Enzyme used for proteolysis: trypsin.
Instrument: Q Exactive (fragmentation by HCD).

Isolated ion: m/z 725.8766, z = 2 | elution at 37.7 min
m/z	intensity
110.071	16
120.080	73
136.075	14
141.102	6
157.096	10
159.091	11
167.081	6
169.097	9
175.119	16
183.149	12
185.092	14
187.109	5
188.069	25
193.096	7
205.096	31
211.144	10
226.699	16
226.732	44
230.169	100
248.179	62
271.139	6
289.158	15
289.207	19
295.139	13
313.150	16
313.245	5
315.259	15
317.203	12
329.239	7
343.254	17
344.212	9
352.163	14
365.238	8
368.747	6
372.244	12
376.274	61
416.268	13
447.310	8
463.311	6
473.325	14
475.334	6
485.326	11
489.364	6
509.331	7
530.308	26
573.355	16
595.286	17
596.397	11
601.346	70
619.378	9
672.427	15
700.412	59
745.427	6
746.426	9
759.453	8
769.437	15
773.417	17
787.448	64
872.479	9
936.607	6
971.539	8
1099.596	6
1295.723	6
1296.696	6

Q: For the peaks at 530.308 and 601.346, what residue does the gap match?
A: gap=71.038; residue=alanine (A); residue mass=71.037

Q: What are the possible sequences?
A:
#1 [TMT6plex]-SVNAVSPSQFW (99%)

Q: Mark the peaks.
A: 230.169 tag ion, 120.080 Imm-F, 601.346 b4, 787.448 b6, 700.412 b5, 205.096 y1, 530.308 b3, 289.207 a1, 573.355 a4, 313.150 PSQ internal, 672.427 a5, 769.437 b6-H2O, 352.163 y2, 295.139 PSQ-H2O internal, 416.268 b2, 317.203 b1, 159.091 Imm-W, 971.539 b8, 759.453 a6, 1099.596 b9